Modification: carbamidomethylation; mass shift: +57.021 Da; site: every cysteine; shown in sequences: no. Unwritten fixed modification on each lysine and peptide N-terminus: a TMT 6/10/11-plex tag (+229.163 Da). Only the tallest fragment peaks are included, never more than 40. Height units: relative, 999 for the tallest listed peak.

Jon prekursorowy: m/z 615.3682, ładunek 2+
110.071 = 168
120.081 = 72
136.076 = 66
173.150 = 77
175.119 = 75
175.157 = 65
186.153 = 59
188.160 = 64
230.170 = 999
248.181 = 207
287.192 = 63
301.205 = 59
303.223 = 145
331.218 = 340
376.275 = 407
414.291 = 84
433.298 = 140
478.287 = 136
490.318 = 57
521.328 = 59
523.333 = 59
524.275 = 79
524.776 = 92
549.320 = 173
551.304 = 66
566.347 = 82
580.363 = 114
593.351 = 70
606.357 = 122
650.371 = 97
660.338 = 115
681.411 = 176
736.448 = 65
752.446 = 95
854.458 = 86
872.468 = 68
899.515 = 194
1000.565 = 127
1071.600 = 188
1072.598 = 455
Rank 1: TFATFGK (prob. 99%)
Formula: C53[13C]8H94N10[15N]2O14
Precursor mass error: -0.2 ppm
Backbone bonds with an ion: 6 of 6
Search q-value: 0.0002
Fragment matches:
* 120.081 = Imm-F
* 230.170 = cleaved tag
* 303.223 = a1
* 331.218 = b1
* 376.275 = y1
* 433.298 = y2
* 478.287 = b2
* 521.328 = a3
* 549.320 = b3
* 580.363 = y3
* 606.357 = prec-H2O^2
* 650.371 = b4
* 681.411 = y4
* 752.446 = y5
* 854.458 = b6
* 899.515 = y6

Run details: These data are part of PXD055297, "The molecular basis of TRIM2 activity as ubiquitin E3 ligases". The study's record names Homo sapiens and Mus musculus. Recorded for this sample: method: TMT isobaric labelling, high pH reversed-phase fractionation, nanoLC-MS/MS DDA; fraction: fraction 7. Enzyme: trypsin. The technique used to fragment the peptides was HCD.